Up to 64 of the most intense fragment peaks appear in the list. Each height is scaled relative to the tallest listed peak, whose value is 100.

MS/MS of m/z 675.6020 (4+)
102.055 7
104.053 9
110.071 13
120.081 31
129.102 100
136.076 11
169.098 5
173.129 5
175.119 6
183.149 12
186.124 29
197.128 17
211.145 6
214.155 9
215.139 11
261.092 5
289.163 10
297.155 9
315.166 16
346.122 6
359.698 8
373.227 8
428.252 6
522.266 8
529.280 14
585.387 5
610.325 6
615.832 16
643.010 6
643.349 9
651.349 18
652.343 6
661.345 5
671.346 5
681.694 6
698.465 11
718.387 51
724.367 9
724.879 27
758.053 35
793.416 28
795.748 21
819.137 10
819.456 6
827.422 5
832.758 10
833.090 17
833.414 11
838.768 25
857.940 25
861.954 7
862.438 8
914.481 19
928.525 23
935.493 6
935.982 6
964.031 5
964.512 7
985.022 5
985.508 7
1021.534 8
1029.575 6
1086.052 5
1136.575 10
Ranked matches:
#1 GKEITEDVLEHFAPVIFREAENR: almost certain, 99%
Modified residues: none; Formula: C120H187N33O38; Calculated monoisotopic mass: 2698.3715 Da; Precursor mass error: +2.7 ppm; Bond coverage: 15 of 22; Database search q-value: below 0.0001; Source protein: Ornithine carbamoyltransferase (arcB, B2UML6); Residues: 266-288; Taxon: Akkermansia muciniphila; Neutral mass: 2698.379 Da; Order taken from the database: P14-E21
Peak assignments:
102.055 7 immonium E
104.053 9 none
110.071 13 immonium H
120.081 31 immonium F
129.102 100 none
136.076 11 none
169.098 5 b2-NH3
173.129 5 none
175.119 6 y1
183.149 12 none
186.124 29 b2
197.128 17 PV internal
211.145 6 none
214.155 9 none
215.139 11 IT internal
261.092 5 none
289.163 10 y2
297.155 9 b3-H2O
315.166 16 b3
346.122 6 TED internal
359.698 8 none
373.227 8 none
428.252 6 b4
522.266 8 none
529.280 14 y13+++
585.387 5 none
610.325 6 none
615.832 16 y10++
643.010 6 y16+++
643.349 9 y16+++ isotope
651.349 18 y11++
652.343 6 none
661.345 5 y22++++
671.346 5 p-NH3++++
681.694 6 none
698.465 11 none
718.387 51 none
724.367 9 y18+++
724.879 27 y12++
758.053 35 y19+++
793.416 28 y13++
795.748 21 y20+++
819.137 10 none
819.456 6 none
827.422 5 none
832.758 10 none
833.090 17 none
833.414 11 none
838.768 25 y21+++
857.940 25 y14++
861.954 7 none
862.438 8 none
914.481 19 y15++
928.525 23 none
935.493 6 none
935.982 6 none
964.031 5 y16++
964.512 7 none
985.022 5 none
985.508 7 b9
1021.534 8 y17++
1029.575 6 none
1086.052 5 y18++
1136.575 10 y19++

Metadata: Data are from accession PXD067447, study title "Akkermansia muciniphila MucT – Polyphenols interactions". The sample was obtained from Akkermansia muciniphila ATCC BAA-835. Sample details: strain: MucT (ATCC BAA-835); material: cells; medium: basal medium; treatment: vehicle control; time: 12 h. For digestion, trypsin was used. Instrument = Orbitrap Exploris 480; fragmentation = HCD.